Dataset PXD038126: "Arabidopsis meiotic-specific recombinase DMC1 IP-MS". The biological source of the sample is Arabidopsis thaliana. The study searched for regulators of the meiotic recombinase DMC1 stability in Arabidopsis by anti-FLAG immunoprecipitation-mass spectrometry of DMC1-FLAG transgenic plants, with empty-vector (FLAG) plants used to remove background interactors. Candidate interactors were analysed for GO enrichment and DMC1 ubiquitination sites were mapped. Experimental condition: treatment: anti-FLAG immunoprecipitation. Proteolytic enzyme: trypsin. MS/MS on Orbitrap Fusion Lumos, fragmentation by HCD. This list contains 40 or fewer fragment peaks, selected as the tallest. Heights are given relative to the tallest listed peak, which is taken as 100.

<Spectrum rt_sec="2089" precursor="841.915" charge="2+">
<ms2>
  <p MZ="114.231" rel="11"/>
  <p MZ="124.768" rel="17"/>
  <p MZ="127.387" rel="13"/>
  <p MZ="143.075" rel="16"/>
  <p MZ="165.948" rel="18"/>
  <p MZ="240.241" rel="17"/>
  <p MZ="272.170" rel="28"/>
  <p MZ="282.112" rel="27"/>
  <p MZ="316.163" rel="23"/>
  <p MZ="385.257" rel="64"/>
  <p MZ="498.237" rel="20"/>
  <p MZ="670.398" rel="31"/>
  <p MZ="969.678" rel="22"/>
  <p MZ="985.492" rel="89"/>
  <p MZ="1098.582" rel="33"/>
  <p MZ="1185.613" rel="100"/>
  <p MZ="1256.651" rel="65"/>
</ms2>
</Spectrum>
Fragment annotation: y11 1185.613 | y9 985.492 | y12 1256.651 | y3 385.257 | y10 1098.582 | y6 670.398 | y2 272.170 | b3-NH3 282.112 | b5 498.237
Proposed sequence: SPNQASLGEEGIDLPR - 0.90
Calculated mass: 1681.8271 Da
Cleavages seen: 7 of 15
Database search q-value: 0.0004
Protein match: Probable inactive receptor kinase At2g26730 (At2g26730, O48788)
Location: 544-559
Protein's organism: Arabidopsis thaliana